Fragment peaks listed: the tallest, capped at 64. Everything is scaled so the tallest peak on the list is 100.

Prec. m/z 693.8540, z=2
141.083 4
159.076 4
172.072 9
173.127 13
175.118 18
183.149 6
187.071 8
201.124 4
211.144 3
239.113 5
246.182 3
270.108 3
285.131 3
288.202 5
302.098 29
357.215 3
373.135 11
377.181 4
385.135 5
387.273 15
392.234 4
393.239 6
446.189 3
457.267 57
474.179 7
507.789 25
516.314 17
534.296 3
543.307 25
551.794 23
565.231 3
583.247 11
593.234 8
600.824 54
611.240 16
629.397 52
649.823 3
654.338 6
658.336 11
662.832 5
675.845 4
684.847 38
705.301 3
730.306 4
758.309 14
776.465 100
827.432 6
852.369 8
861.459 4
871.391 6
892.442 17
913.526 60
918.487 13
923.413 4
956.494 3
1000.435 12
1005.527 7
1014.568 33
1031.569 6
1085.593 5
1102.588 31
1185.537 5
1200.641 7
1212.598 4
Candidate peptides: {"ADDATHFLEVIR": "secure"}
Modifications: none | Chemical formula: C61H95N17O20 | Explained intensity: 74% | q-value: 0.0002 | Source protein: Clathrin heavy chain 2 (CHC2, Q0WLB5) | Position in protein: 1145-1156 | Precursor neutral mass: 1385.693 Da | Residues whose order the peaks leave open: none
Labelled peaks:
m/z 175.118: y1
m/z 288.202: y2
m/z 387.273: y3
m/z 516.314: y4
m/z 629.397: y5
m/z 776.465: y6
m/z 913.526: y7
m/z 457.267: y7 2+
m/z 1014.568: y8
m/z 507.789: y8 2+
m/z 543.307: y9 2+
m/z 1200.641: y10
m/z 600.824: y10 2+
m/z 658.336: y11 2+
m/z 187.071: b2
m/z 302.098: b3
m/z 373.135: b4
m/z 474.179: b5
m/z 611.240: b6
m/z 758.309: b7
m/z 871.391: b8
m/z 1000.435: b9
m/z 1212.598: b11
m/z 534.296: y9-H2O 2+
m/z 649.823: y11-NH3 2+
m/z 593.234: b6-H2O
m/z 159.076: a2
m/z 446.189: a5
m/z 583.247: a6
m/z 684.847: p-H2O 2+
m/z 239.113: int. TH

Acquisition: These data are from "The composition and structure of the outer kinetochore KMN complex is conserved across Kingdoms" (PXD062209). The origin of the sample is Arabidopsis thaliana. Arabidopsis cell cultures expressing GSrhino-tagged baits; GSrhino affinity pull-down, on-bead tryptic digestion; LC-MS/MS on Q Exactive; NSAF-based filtering against a control AP-MS dataset. Conditions of this sample: material: cell suspension culture; extract: GSrhino affinity purification, on-bead digest. The proteins were cleaved with trypsin. Note that the instrument was Q Exactive.